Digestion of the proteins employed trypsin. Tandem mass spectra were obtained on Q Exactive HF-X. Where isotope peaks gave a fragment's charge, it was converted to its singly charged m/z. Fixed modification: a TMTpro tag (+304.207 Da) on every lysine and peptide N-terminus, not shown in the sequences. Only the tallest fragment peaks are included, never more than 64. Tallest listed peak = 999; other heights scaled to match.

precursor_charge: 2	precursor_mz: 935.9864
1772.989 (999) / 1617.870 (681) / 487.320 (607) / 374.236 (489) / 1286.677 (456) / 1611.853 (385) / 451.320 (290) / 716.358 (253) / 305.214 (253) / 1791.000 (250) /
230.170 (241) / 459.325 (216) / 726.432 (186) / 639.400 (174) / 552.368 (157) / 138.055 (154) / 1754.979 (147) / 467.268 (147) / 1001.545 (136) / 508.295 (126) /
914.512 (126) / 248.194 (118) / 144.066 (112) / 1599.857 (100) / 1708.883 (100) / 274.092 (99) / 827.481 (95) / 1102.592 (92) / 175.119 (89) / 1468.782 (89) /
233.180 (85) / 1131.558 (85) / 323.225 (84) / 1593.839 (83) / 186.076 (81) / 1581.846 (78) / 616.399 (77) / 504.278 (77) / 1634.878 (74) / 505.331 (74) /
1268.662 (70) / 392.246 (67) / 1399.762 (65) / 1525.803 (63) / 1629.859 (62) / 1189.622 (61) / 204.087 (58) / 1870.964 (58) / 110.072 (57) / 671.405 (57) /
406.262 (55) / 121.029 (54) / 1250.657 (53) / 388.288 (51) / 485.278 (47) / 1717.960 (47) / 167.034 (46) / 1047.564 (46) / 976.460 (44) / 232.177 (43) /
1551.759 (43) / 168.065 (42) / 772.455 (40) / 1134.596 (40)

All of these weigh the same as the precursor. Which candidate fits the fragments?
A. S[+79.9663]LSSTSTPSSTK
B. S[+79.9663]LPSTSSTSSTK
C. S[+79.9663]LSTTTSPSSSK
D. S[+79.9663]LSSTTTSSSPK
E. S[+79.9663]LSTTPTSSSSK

Best fit: B

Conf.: almost certain
Peaks accounted for: 305.214 intact tag, 451.320 y(1), 487.320 b(2)-H3PO4, 552.368 y(2), 639.400 y(3), 671.405 b(4)-H3PO4, 726.432 y(4), 772.455 b(5)-H3PO4, 827.481 y(5), 914.512 y(6), 1001.545 y(7), 1047.564 b(8)-H3PO4, 1102.592 y(8), 1134.596 b(9)-H3PO4, 1189.622 y(9), 1268.662 y(10)-H2O, 1286.677 y(10), 1399.762 y(11), 1870.964 parent